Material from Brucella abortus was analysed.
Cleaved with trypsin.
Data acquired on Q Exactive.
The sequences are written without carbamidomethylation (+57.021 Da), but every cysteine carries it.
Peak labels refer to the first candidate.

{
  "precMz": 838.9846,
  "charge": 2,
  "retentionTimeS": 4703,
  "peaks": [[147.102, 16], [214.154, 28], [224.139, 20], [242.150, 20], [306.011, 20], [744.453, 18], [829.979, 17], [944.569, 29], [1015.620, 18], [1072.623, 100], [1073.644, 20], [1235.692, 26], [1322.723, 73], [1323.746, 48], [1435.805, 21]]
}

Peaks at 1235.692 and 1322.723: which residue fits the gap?
The two peaks differ by 87.031; this matches serine (S), residue mass 87.032.

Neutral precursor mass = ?
In daltons, 1675.955, from (m/z − 1.00728) × 2.

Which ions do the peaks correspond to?
744.45 y6; 944.57 y8 +TV; 1015.62 y9 +A; 1072.62 y10 +G; 1235.69 y11 +Y; 1322.72 y12 +S; 1435.81 y13 +L; 242.15 b2 +QL; 224.14 b2-H2O; 214.15 a2; 829.98 precursor-H2O 2+

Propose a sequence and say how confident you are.
- QLLSYGATVLLETLR [high, 99%]